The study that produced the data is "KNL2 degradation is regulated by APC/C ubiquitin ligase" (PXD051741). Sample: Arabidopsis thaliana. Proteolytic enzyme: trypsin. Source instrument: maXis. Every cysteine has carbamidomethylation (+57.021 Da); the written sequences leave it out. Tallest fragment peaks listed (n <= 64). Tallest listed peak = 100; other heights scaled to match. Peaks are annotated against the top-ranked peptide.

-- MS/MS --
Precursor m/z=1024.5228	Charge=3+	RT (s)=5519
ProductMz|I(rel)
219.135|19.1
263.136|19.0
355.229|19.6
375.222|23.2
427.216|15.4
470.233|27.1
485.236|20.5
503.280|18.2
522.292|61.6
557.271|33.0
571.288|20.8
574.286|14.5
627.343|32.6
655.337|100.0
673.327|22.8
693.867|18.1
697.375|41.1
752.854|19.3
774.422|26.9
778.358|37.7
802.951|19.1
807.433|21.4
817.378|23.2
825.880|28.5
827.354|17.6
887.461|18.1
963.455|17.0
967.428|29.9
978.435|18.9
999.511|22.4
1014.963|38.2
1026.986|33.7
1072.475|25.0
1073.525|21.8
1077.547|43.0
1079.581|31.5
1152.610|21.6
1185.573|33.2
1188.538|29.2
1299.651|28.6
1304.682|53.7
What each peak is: y3 (375.222) | b4 (485.236) | y4 (522.292) | a6 (627.343) | b6 (655.337) | y12-17^2 (693.867) | y14^2 (807.433) | y15^2 (887.461) | b10 (1072.475) | y9 (1077.547) | b11 (1185.573) | y11 (1304.682)
Putative peptide: DQIQAVCEAGLICPLVNLLQNAEFDIK
ID confidence: 0.90
Modified residues: only the fixed ones
Calculated mass: 3070.5467 Da
Precursor mass error: -0.1 ppm
Explained intensity: 39%
Backbone bonds with an ion: 10 of 26